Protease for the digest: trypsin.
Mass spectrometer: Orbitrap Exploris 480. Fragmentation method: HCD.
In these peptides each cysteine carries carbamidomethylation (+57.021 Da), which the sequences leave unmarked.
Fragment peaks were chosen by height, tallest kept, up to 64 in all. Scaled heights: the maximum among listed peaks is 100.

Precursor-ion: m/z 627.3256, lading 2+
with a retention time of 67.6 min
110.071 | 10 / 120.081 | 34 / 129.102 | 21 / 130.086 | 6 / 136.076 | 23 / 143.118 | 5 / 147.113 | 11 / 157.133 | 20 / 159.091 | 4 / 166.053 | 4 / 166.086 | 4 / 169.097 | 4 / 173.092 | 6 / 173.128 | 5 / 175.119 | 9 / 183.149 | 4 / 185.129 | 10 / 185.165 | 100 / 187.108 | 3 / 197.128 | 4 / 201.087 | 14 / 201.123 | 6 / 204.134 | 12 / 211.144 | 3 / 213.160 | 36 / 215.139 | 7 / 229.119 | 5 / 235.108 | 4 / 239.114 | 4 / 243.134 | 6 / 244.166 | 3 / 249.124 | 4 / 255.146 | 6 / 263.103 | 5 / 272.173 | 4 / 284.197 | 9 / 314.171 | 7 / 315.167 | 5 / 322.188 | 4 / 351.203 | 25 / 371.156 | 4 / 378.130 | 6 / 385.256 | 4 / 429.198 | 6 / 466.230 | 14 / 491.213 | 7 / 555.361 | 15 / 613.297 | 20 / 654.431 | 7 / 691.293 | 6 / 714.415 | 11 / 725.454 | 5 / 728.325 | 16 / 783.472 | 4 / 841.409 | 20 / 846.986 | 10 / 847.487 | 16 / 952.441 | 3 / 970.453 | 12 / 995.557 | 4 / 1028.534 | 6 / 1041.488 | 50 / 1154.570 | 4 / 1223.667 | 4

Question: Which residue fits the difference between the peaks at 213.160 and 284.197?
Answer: The gap is 71.037, which matches alanine (A), residue mass 71.037.

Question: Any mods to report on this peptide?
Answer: No, nothing to report.

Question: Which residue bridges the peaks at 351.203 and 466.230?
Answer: The gap comes to 115.027. The residue that fits is aspartate (D), residue mass 115.027.

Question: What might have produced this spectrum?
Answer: VIAELDFDFGK, probability 0.99

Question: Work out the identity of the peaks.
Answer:
- y(1), 147.113
- y(2), 204.134
- y(3), 351.203
- y(4), 466.230
- y(5), 613.297
- y(6), 728.325
- y(7), 841.409
- y(8), 970.453
- y(9), 1041.488
- y(10), 1154.570
- b(2), 213.160
- b(3), 284.197
- y(1)-H2O, 129.102
- y(1)-NH3, 130.086
- y(2)-NH3, 187.108
- y(8)-H2O, 952.441
- a(2), 185.165
- int. IA-CO, 157.133
- int. AE-CO, 173.092
- int. IA, 185.129
- int. AE, 201.087
- int. LD-CO, 201.123
- int. EL-CO, 215.139
- int. LD, 229.119
- int. DF-CO, 235.108
- int. EL, 243.134
- int. DF, 263.103
- int. IAE, 314.171
- int. DFD, 378.130
- int. AELD, 429.198
- int. LDFD, 491.213
- F immonium, 120.081

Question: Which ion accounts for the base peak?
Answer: Ion: a(2). m/z: 185.165. Corresponds to the first 2 residues (VI), charge 1+, minus CO.

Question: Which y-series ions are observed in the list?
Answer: y1, y2, y3, y4, y5, y6, y7, y8, y9 and y10.

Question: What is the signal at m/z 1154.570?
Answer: m/z 1154.570 = y(10); the last 10 residues (IAELDFDFGK), charge 1+.